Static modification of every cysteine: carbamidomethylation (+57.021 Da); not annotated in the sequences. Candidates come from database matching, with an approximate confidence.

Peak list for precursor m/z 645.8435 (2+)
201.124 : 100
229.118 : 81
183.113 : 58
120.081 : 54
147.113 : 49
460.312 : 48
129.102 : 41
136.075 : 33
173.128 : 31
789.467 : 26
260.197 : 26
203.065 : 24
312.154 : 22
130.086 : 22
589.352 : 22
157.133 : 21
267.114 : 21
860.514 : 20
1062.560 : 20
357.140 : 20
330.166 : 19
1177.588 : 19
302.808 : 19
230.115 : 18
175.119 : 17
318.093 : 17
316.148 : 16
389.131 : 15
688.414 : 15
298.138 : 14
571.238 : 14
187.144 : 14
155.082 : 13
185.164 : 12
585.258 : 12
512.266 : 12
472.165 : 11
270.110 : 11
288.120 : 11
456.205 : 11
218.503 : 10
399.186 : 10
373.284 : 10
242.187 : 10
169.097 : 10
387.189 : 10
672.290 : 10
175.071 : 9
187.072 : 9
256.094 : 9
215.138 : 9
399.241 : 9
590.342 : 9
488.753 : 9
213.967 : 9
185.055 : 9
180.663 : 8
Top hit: IDSDATVESLIK 99%
Molecular formula: C55H95N13O22; Precursor mass error: +0.8 ppm; Share of listed intensity explained: 59%; Protein: Copper-exporting P-type ATPase (copA, B4F1P1); Species: Proteus mirabilis; Neutral mass: 1289.672 Da; Stretches of unproven order: none
Ion assignments: a2 (201.124), b2 (229.118), y1 (147.113), y4 (460.312), y1-18 (129.102), y7 (789.467), y2 (260.197), DS internal (203.065), TVE-18 internal (312.154), y1-17 (130.086), y5 (589.352), y8 (860.514), y10 (1062.560), TVE internal (330.166), y11 (1177.588), DSD internal (318.093), b3 (316.148), DSDA internal (389.131), y6 (688.414), b3-18 (298.138), b6-18 (585.258), DAT-18 internal (270.110), DAT internal (288.120), y3 (373.284), y2-18 (242.187), DS-28 internal (175.071), DA internal (187.072), DS-18 internal (185.055)

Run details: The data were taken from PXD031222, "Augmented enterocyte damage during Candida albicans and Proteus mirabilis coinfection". The study's record names Candida albicans and Proteus mirabilis HI4320. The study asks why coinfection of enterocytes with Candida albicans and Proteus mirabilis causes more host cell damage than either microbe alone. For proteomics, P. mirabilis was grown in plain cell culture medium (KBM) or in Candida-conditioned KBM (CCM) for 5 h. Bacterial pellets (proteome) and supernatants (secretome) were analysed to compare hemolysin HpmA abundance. Conditions of this sample: strain: HI4320; medium: KBM cell culture medium; treatment: none (unconditioned medium); time: 5 h. For digestion, trypsin was used. Run on Q Exactive HF.